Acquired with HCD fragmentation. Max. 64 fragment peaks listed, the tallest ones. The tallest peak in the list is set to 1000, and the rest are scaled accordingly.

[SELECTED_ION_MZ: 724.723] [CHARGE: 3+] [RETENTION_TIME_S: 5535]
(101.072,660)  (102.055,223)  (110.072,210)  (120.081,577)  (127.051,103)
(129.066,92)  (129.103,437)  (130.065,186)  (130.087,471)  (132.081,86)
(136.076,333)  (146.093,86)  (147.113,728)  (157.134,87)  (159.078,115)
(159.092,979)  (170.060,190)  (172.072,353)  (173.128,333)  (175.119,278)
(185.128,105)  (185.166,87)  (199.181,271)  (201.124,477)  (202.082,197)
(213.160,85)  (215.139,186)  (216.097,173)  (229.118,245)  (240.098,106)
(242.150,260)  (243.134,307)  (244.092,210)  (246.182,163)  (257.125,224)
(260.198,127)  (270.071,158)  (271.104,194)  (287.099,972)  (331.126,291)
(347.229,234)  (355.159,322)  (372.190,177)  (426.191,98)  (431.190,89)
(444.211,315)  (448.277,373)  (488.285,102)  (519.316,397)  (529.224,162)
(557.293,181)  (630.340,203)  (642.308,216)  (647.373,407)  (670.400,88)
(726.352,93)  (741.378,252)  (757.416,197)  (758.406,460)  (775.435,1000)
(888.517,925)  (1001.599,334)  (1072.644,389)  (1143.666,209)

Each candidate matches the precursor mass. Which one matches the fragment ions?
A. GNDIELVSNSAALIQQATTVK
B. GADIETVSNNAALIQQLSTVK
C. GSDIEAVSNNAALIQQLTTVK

A fits best. The number of matched b and y ions is 16 for A, 5 for B and 4 for C.

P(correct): 99%
Matched peaks:
101.072,Imm-Q
102.055,Imm-E
129.103,y1-H2O
130.087,y1-NH3
147.113,y1
157.134,internal-AL-CO
159.078,internal-SA
172.072,b2
173.128,internal-TV-CO
185.128,internal-AL
185.166,internal-LV-CO
201.124,internal-TV
202.082,internal-SN
213.160,internal-LV
215.139,internal-IE-CO
229.118,internal-DI
242.150,internal-IQ
243.134,internal-IE
246.182,y2
257.125,internal-QQ
270.071,b3-NH3
287.099,b3
347.229,y3
448.277,y4
519.316,y5
529.224,b5
630.340,y6-NH3
642.308,b6
647.373,y6
741.378,b7
757.416,y7-H2O
758.406,y7-NH3
775.435,y7
888.517,y8
1001.599,y9
1072.644,y10
1143.666,y11